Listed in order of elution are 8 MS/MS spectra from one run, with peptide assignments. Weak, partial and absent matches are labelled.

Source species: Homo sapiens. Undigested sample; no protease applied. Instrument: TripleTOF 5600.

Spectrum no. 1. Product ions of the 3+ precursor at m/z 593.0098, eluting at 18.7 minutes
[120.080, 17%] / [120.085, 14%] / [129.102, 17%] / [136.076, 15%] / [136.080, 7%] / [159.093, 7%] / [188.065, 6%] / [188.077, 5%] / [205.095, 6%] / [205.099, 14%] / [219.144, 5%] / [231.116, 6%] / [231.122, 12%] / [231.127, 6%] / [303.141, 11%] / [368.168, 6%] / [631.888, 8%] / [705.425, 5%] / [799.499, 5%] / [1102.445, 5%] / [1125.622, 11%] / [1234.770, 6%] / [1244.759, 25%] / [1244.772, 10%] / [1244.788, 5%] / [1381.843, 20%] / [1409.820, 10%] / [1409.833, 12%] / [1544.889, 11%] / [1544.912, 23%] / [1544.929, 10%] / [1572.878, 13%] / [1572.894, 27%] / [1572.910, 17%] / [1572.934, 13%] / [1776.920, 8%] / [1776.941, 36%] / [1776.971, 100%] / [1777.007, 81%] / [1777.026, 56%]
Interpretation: YRLPLRVVKHFYW 90%
Monoisotopic mass: 1775.9988 Da
Bond coverage: 4 of 12
Neutral mass: 1776.008 Da
Residues whose order the peaks leave open: Y1-R6, V7-H10
What each peak is:
[120.080, 17%] = imm(F) / [120.085, 14%] = unassigned / [129.102, 17%] = unassigned / [136.076, 15%] = imm(Y) / [136.080, 7%] = unassigned / [159.093, 7%] = imm(W) / [188.065, 6%] = unassigned / [188.077, 5%] = unassigned / [205.095, 6%] = unassigned / [205.099, 14%] = y1 / [219.144, 5%] = unassigned / [231.116, 6%] = unassigned / [231.122, 12%] = unassigned / [231.127, 6%] = unassigned / [303.141, 11%] = b2-NH3 / [368.168, 6%] = unassigned / [631.888, 8%] = b10 2+ / [705.425, 5%] = b11 2+ / [799.499, 5%] = b6 / [1102.445, 5%] = unassigned / [1125.622, 11%] = unassigned / [1234.770, 6%] = unassigned / [1244.759, 25%] = unassigned / [1244.772, 10%] = b10-H2O / [1244.788, 5%] = unassigned / [1381.843, 20%] = a11 / [1409.820, 10%] = unassigned / [1409.833, 12%] = b11 / [1544.889, 11%] = unassigned / [1544.912, 23%] = a12 / [1544.929, 10%] = unassigned / [1572.878, 13%] = unassigned / [1572.894, 27%] = unassigned / [1572.910, 17%] = b12 / [1572.934, 13%] = unassigned / [1776.920, 8%] = unassigned / [1776.941, 36%] = unassigned / [1776.971, 100%] = unassigned / [1777.007, 81%] = precursor / [1777.026, 56%] = unassigned

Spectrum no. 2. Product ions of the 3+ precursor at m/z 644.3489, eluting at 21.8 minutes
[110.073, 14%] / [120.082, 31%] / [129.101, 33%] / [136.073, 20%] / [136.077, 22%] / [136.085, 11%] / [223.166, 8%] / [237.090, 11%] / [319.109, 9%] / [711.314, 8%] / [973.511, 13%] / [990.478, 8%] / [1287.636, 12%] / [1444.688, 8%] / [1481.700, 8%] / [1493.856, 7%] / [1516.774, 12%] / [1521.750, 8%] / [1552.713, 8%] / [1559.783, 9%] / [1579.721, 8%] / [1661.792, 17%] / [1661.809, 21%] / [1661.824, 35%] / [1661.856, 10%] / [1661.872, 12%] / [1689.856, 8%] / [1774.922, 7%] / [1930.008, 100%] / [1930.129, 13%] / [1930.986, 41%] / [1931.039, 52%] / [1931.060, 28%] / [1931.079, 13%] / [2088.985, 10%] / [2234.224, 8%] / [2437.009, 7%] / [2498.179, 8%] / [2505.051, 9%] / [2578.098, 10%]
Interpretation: GVITTVSHYLDREVVDK 60%; anything else 40%
Neutral mass: 1930.025 Da
What each peak is:
[110.073, 14%] = imm(H) / [120.082, 31%] = unassigned / [129.101, 33%] = a2 / [136.073, 20%] = unassigned / [136.077, 22%] = imm(Y) / [136.085, 11%] = unassigned / [223.166, 8%] = unassigned / [237.090, 11%] = unassigned / [319.109, 9%] = unassigned / [711.314, 8%] = unassigned / [973.511, 13%] = unassigned / [990.478, 8%] = unassigned / [1287.636, 12%] = unassigned / [1444.688, 8%] = unassigned / [1481.700, 8%] = unassigned / [1493.856, 7%] = unassigned / [1516.774, 12%] = unassigned / [1521.750, 8%] = unassigned / [1552.713, 8%] = unassigned / [1559.783, 9%] = unassigned / [1579.721, 8%] = unassigned / [1661.792, 17%] = unassigned / [1661.809, 21%] = unassigned / [1661.824, 35%] = unassigned / [1661.856, 10%] = y14 / [1661.872, 12%] = unassigned / [1689.856, 8%] = unassigned / [1774.922, 7%] = y15 / [1930.008, 100%] = unassigned / [1930.129, 13%] = unassigned / [1930.986, 41%] = unassigned / [1931.039, 52%] = unassigned / [1931.060, 28%] = unassigned / [1931.079, 13%] = unassigned / [2088.985, 10%] = unassigned / [2234.224, 8%] = unassigned / [2437.009, 7%] = unassigned / [2498.179, 8%] = unassigned / [2505.051, 9%] = unassigned / [2578.098, 10%] = unassigned

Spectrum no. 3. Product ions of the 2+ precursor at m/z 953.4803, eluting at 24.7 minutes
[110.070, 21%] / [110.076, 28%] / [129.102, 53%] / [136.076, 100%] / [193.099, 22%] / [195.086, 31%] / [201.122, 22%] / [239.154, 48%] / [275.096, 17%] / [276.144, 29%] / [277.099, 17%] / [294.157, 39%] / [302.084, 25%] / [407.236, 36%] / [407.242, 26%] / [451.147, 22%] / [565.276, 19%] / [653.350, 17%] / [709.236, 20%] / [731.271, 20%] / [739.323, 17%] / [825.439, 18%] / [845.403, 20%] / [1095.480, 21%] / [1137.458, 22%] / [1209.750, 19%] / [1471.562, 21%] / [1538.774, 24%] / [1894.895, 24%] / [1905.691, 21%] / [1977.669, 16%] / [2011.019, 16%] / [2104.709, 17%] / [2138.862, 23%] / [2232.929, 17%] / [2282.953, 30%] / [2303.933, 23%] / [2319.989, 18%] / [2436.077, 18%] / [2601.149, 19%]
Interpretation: HGVLVVGYGDLNGKEYW 90%
Monoisotopic mass: 1904.9421 Da
Bond coverage: 4 of 16
Neutral mass: 1904.946 Da
Residues whose order the peaks leave open: H1-G2, V5-E15, Y16-W17
What each peak is:
[110.070, 21%] = imm(H) / [110.076, 28%] = unassigned / [129.102, 53%] = unassigned / [136.076, 100%] = imm(Y) / [193.099, 22%] = unassigned / [195.086, 31%] = b2 / [201.122, 22%] = unassigned / [239.154, 48%] = unassigned / [275.096, 17%] = unassigned / [276.144, 29%] = b3-H2O / [277.099, 17%] = unassigned / [294.157, 39%] = b3 / [302.084, 25%] = unassigned / [407.236, 36%] = unassigned / [407.242, 26%] = b4 / [451.147, 22%] = unassigned / [565.276, 19%] = unassigned / [653.350, 17%] = unassigned / [709.236, 20%] = unassigned / [731.271, 20%] = unassigned / [739.323, 17%] = unassigned / [825.439, 18%] = unassigned / [845.403, 20%] = unassigned / [1095.480, 21%] = unassigned / [1137.458, 22%] = unassigned / [1209.750, 19%] = unassigned / [1471.562, 21%] = unassigned / [1538.774, 24%] = b15 / [1894.895, 24%] = unassigned / [1905.691, 21%] = unassigned / [1977.669, 16%] = unassigned / [2011.019, 16%] = unassigned / [2104.709, 17%] = unassigned / [2138.862, 23%] = unassigned / [2232.929, 17%] = unassigned / [2282.953, 30%] = unassigned / [2303.933, 23%] = unassigned / [2319.989, 18%] = unassigned / [2436.077, 18%] = unassigned / [2601.149, 19%] = unassigned

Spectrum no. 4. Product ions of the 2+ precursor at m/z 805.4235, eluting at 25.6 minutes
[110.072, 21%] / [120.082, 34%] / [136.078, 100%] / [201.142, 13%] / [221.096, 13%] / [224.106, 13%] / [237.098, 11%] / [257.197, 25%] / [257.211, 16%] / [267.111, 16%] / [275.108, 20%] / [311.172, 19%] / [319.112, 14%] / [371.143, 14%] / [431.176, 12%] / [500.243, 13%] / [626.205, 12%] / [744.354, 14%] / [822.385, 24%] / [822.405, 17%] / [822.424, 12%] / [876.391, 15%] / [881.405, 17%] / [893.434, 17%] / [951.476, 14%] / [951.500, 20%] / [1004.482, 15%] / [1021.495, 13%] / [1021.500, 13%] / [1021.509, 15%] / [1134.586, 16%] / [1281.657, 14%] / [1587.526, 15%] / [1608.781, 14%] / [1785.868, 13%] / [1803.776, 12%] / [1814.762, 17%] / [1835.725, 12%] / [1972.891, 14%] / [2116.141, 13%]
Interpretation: ISQFLQAAERYGIN 90%
Monoisotopic mass: 1608.8260 Da
Bond coverage: 5 of 13
Neutral mass: 1608.832 Da
Residues whose order the peaks leave open: I1-Q3, A8-N14
What each peak is:
[110.072, 21%] = unassigned / [120.082, 34%] = imm(F) / [136.078, 100%] = imm(Y) / [201.142, 13%] = unassigned / [221.096, 13%] = unassigned / [224.106, 13%] = unassigned / [237.098, 11%] = unassigned / [257.197, 25%] = unassigned / [257.211, 16%] = unassigned / [267.111, 16%] = unassigned / [275.108, 20%] = unassigned / [311.172, 19%] = b3-H2O / [319.112, 14%] = unassigned / [371.143, 14%] = unassigned / [431.176, 12%] = unassigned / [500.243, 13%] = unassigned / [626.205, 12%] = unassigned / [744.354, 14%] = unassigned / [822.385, 24%] = unassigned / [822.405, 17%] = y7 / [822.424, 12%] = unassigned / [876.391, 15%] = unassigned / [881.405, 17%] = unassigned / [893.434, 17%] = y8 / [951.476, 14%] = unassigned / [951.500, 20%] = unassigned / [1004.482, 15%] = y9-NH3 / [1021.495, 13%] = unassigned / [1021.500, 13%] = unassigned / [1021.509, 15%] = y9 / [1134.586, 16%] = y10 / [1281.657, 14%] = y11 / [1587.526, 15%] = unassigned / [1608.781, 14%] = unassigned / [1785.868, 13%] = unassigned / [1803.776, 12%] = unassigned / [1814.762, 17%] = unassigned / [1835.725, 12%] = unassigned / [1972.891, 14%] = unassigned / [2116.141, 13%] = unassigned

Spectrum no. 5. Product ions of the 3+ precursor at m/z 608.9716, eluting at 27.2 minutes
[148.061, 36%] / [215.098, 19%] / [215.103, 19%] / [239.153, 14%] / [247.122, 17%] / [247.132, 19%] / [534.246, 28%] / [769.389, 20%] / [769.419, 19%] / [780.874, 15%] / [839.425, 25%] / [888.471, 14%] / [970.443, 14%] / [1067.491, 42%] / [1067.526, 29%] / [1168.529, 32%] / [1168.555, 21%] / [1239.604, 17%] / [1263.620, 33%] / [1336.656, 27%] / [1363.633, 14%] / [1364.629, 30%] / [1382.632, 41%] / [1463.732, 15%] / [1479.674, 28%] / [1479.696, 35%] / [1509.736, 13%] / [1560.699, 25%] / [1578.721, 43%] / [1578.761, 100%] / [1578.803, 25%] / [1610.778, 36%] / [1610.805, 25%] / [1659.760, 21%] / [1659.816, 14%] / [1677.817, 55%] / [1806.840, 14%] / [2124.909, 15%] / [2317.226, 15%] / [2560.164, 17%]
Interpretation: VDTPWLRDFHDPVVE 90%
Monoisotopic mass: 1823.8842 Da
Bond coverage: 6 of 14
Neutral mass: 1823.893 Da
Residues whose order the peaks leave open: V1-D2, P4-D11
What each peak is:
[148.061, 36%] = y1 / [215.098, 19%] = unassigned / [215.103, 19%] = b2 / [239.153, 14%] = unassigned / [247.122, 17%] = unassigned / [247.132, 19%] = y2 / [534.246, 28%] = unassigned / [769.389, 20%] = unassigned / [769.419, 19%] = unassigned / [780.874, 15%] = b13-H2O 2+ / [839.425, 25%] = b14 2+ / [888.471, 14%] = unassigned / [970.443, 14%] = unassigned / [1067.491, 42%] = unassigned / [1067.526, 29%] = unassigned / [1168.529, 32%] = unassigned / [1168.555, 21%] = unassigned / [1239.604, 17%] = unassigned / [1263.620, 33%] = unassigned / [1336.656, 27%] = unassigned / [1363.633, 14%] = unassigned / [1364.629, 30%] = b11-H2O / [1382.632, 41%] = b11 / [1463.732, 15%] = unassigned / [1479.674, 28%] = unassigned / [1479.696, 35%] = b12 / [1509.736, 13%] = y12 / [1560.699, 25%] = unassigned / [1578.721, 43%] = unassigned / [1578.761, 100%] = b13 / [1578.803, 25%] = unassigned / [1610.778, 36%] = unassigned / [1610.805, 25%] = y13 / [1659.760, 21%] = unassigned / [1659.816, 14%] = b14-H2O / [1677.817, 55%] = b14 / [1806.840, 14%] = unassigned / [2124.909, 15%] = unassigned / [2317.226, 15%] = unassigned / [2560.164, 17%] = unassigned

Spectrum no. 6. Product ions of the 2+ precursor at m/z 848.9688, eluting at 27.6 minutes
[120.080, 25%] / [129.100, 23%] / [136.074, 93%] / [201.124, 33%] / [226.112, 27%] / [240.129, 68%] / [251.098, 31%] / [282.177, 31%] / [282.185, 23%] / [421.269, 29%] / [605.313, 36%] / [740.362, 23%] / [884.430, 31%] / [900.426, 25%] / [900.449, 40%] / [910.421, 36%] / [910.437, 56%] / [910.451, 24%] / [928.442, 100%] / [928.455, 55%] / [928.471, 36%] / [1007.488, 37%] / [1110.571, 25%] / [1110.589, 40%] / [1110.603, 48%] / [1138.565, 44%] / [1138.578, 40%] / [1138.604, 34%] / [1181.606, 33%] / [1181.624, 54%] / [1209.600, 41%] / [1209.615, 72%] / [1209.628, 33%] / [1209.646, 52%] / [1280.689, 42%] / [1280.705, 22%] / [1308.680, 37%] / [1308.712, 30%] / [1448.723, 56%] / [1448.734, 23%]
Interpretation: GRISYYSTPIAVGTVI 90%
Monoisotopic mass: 1695.9196 Da
Bond coverage: 5 of 15
Neutral mass: 1695.923 Da
Residues whose order the peaks leave open: G1-Y6, S7-T8, P9-I10, G13-I16
What each peak is:
[120.080, 25%] = unassigned / [129.100, 23%] = unassigned / [136.074, 93%] = imm(Y) / [201.124, 33%] = unassigned / [226.112, 27%] = unassigned / [240.129, 68%] = unassigned / [251.098, 31%] = unassigned / [282.177, 31%] = internal-PIA / [282.185, 23%] = unassigned / [421.269, 29%] = unassigned / [605.313, 36%] = b11 2+ / [740.362, 23%] = b6 / [884.430, 31%] = unassigned / [900.426, 25%] = unassigned / [900.449, 40%] = a8 / [910.421, 36%] = unassigned / [910.437, 56%] = b8-H2O / [910.451, 24%] = unassigned / [928.442, 100%] = unassigned / [928.455, 55%] = b8 / [928.471, 36%] = unassigned / [1007.488, 37%] = b9-H2O / [1110.571, 25%] = unassigned / [1110.589, 40%] = a10 / [1110.603, 48%] = unassigned / [1138.565, 44%] = unassigned / [1138.578, 40%] = b10 / [1138.604, 34%] = unassigned / [1181.606, 33%] = unassigned / [1181.624, 54%] = a11 / [1209.600, 41%] = unassigned / [1209.615, 72%] = unassigned / [1209.628, 33%] = b11 / [1209.646, 52%] = unassigned / [1280.689, 42%] = a12 / [1280.705, 22%] = unassigned / [1308.680, 37%] = b12 / [1308.712, 30%] = unassigned / [1448.723, 56%] = unassigned / [1448.734, 23%] = b14-H2O

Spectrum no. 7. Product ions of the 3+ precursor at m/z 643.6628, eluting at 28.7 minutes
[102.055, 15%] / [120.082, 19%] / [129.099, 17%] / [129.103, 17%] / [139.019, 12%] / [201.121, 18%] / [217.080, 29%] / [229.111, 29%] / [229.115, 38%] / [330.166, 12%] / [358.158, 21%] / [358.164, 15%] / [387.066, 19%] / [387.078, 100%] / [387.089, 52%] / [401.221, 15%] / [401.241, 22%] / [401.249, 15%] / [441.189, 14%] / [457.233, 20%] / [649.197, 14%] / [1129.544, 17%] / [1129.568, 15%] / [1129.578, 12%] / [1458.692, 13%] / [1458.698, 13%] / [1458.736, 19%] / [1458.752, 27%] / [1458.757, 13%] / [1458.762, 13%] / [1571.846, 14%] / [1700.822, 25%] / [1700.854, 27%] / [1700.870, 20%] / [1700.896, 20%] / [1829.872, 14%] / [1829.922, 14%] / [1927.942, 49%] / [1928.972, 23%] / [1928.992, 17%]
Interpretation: VEEISELFYDAKSSAKI 90%
Monoisotopic mass: 1927.9779 Da
Bond coverage: 5 of 16
Neutral mass: 1927.967 Da
Residues whose order the peaks leave open: S5-L7, F8-I17
What each peak is:
[102.055, 15%] = imm(E) / [120.082, 19%] = imm(F) / [129.099, 17%] = unassigned / [129.103, 17%] = unassigned / [139.019, 12%] = unassigned / [201.121, 18%] = a2 / [217.080, 29%] = unassigned / [229.111, 29%] = unassigned / [229.115, 38%] = b2 / [330.166, 12%] = a3 / [358.158, 21%] = b3 / [358.164, 15%] = unassigned / [387.066, 19%] = unassigned / [387.078, 100%] = unassigned / [387.089, 52%] = unassigned / [401.221, 15%] = y8-H2O 2+ / [401.241, 22%] = y4-NH3 / [401.249, 15%] = unassigned / [441.189, 14%] = unassigned / [457.233, 20%] = unassigned / [649.197, 14%] = unassigned / [1129.544, 17%] = unassigned / [1129.568, 15%] = unassigned / [1129.578, 12%] = y10 / [1458.692, 13%] = unassigned / [1458.698, 13%] = unassigned / [1458.736, 19%] = unassigned / [1458.752, 27%] = y13 / [1458.757, 13%] = unassigned / [1458.762, 13%] = unassigned / [1571.846, 14%] = y14 / [1700.822, 25%] = unassigned / [1700.854, 27%] = unassigned / [1700.870, 20%] = y15 / [1700.896, 20%] = unassigned / [1829.872, 14%] = unassigned / [1829.922, 14%] = y16 / [1927.942, 49%] = unassigned / [1928.972, 23%] = precursor / [1928.992, 17%] = unassigned

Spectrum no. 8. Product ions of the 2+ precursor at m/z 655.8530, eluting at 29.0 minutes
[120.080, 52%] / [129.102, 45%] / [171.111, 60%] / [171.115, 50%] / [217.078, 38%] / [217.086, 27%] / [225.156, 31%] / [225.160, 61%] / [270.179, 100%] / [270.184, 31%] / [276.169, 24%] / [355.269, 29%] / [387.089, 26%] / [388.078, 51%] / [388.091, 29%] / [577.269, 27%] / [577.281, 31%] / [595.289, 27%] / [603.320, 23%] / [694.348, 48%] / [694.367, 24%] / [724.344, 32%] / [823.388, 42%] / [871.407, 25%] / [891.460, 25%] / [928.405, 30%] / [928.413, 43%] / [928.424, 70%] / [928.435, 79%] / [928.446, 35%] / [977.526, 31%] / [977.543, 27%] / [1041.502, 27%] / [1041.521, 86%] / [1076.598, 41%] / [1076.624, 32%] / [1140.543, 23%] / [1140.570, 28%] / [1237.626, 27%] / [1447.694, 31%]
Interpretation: VAVIGFFKDVES 99%
Monoisotopic mass: 1309.6918 Da
Bond coverage: 9 of 11
Neutral mass: 1309.691 Da
Residues whose order the peaks leave open: V1-A2, K8-D9
What each peak is:
[120.080, 52%] = imm(F) / [129.102, 45%] = unassigned / [171.111, 60%] = b2 / [171.115, 50%] = unassigned / [217.078, 38%] = y2-H2O / [217.086, 27%] = unassigned / [225.156, 31%] = unassigned / [225.160, 61%] = unassigned / [270.179, 100%] = b3 / [270.184, 31%] = unassigned / [276.169, 24%] = unassigned / [355.269, 29%] = unassigned / [387.089, 26%] = unassigned / [388.078, 51%] = unassigned / [388.091, 29%] = unassigned / [577.269, 27%] = unassigned / [577.281, 31%] = y5 / [595.289, 27%] = unassigned / [603.320, 23%] = b11 2+ / [694.348, 48%] = unassigned / [694.367, 24%] = unassigned / [724.344, 32%] = y6 / [823.388, 42%] = unassigned / [871.407, 25%] = y7 / [891.460, 25%] = unassigned / [928.405, 30%] = unassigned / [928.413, 43%] = unassigned / [928.424, 70%] = unassigned / [928.435, 79%] = unassigned / [928.446, 35%] = y8 / [977.526, 31%] = unassigned / [977.543, 27%] = b9 / [1041.502, 27%] = unassigned / [1041.521, 86%] = y9 / [1076.598, 41%] = unassigned / [1076.624, 32%] = b10 / [1140.543, 23%] = unassigned / [1140.570, 28%] = y10 / [1237.626, 27%] = unassigned / [1447.694, 31%] = unassigned